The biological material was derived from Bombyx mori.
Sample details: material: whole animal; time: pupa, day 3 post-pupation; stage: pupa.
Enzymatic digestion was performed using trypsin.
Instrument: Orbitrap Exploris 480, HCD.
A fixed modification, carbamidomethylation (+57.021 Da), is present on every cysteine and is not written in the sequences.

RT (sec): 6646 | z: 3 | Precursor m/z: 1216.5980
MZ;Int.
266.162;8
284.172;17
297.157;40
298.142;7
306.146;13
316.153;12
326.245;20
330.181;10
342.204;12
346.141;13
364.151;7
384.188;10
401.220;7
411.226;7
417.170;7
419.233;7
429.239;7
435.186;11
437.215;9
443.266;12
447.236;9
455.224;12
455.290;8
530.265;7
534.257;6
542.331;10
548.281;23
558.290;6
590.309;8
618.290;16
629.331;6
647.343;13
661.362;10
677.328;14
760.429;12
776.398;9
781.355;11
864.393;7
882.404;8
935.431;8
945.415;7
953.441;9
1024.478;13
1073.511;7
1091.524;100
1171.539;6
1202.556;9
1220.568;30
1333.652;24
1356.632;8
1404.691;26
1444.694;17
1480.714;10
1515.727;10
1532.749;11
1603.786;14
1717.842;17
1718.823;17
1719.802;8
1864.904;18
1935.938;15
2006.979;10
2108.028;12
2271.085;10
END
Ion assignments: 284.172 y(2); 447.236 y(3); 548.281 y(4); 677.328 y(5); 776.398 y(6); 1091.524 y(9); 1220.568 y(10); 1333.652 y(11); 1404.691 y(12); 1532.749 y(13); 1603.786 y(14); 1717.842 y(15); 1864.904 y(16); 1935.938 y(17); 2006.979 y(18); 2108.028 y(19); 2271.085 y(20); 1444.694 y(26)^2; 326.245 b(3); 455.290 b(4); 760.429 b(7); 266.162 y(2)-18; 1073.511 y(9)-18; 1202.556 y(10)-18; 1515.727 y(13)-17; 297.157 internal PAQ; 298.142 internal VES-18; 306.146 internal SFA; 316.153 internal VES; 342.204 internal LVE; 346.141 internal ESF-18; 364.151 internal ESF; 384.188 internal PAQS; 411.226 internal ALEP; 429.239 internal LVES; 435.186 internal ESFA; 455.224 internal PAQSA; 618.290 internal PAQSAY
Ranked matches:
1. ILVESFAPAQSAYYTAAFNAQALEPSMVETYHK, high
Chemical formula: C167H247N39O51S
Theoretical neutral mass: 3646.7654 Da
Bonds covered: 20 of 32
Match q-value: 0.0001
Protein: Glutathione S-transferase omega 1 (692819, Q2F689)
Order not shown by the fragments: I1-V3, S5-A7, P8-Y13, P25-M27, H32-K33